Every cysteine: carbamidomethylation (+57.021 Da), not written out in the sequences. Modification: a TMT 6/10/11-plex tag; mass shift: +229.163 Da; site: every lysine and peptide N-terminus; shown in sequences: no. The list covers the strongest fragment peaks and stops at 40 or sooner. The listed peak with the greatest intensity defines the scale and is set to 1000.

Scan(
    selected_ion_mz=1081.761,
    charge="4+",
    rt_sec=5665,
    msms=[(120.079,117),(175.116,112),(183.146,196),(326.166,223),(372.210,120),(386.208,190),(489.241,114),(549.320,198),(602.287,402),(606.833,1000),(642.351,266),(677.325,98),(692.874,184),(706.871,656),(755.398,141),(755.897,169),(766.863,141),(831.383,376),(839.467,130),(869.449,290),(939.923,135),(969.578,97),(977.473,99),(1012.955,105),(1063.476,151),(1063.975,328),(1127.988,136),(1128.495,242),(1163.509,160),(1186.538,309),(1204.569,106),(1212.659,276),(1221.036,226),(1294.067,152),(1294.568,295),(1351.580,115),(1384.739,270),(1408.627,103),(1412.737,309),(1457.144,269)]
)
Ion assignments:
175.116  y1
386.208  y4
677.325  y6
977.473  y9
489.241  y9++
602.287  y11++
766.863  y14++
831.383  y15++
1012.955  y18++
1063.476  y19++
1127.988  y20++
1163.509  y21++
1294.067  y23++
1351.580  y24++
372.210  b4++
969.578  b6
549.320  b7++
1212.659  b8
606.833  b8++
642.351  b9++
1412.737  b10
706.871  b10++
755.398  b11++
869.449  b13++
1186.538  y11-NH3
839.467  b5-NH3
1384.739  a10
326.166  internal PLD
120.079  imm(F)
755.897  b11++ isotope
1063.975  y19++ isotope
1128.495  y20++ isotope
1294.568  y23++ isotope
Proposed sequence: DRIELLQDAEPLDFNAETFTDESLEPESGRYQPGGR
How sure: high, 99%
Mods: only the fixed ones
Elemental formula: C184[13C]4H288N49[15N]O67
Calculated monoisotopic mass: 4323.0770 Da
Share of listed intensity explained: 86%
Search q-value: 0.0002
Protein: G-protein coupled receptor-associated protein LMBRD2 (Lmbrd2, Q8C561)
Protein positions: 646-681
Order not shown by the fragments: D1-E4, F14-N15, F19-D21, S23-E25, P26-E27, S28-R30, Y31-Q32, P33-G35

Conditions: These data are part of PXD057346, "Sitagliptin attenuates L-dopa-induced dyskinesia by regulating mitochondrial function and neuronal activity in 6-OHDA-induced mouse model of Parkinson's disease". The sample was taken from Mus musculus. Striatal proteins digested on S-Trap with trypsin/LysC, TMT 11-plex labelled, pooled, high-pH reversed-phase fractionated into 24 fractions; nanoLC on C18 with Orbitrap Exploris 240 plus FAIMS Pro (CV -45/-60), HCD MS/MS. Sample conditions: run type: fraction series; material: striatum; mixed conditions: vehicle + L-dopa and sitagliptin + L-dopa; fraction: fraction 05. Peptides were generated by digestion with trypsin. Peptides were fragmented with HCD and the spectra were recorded on Orbitrap Exploris 240.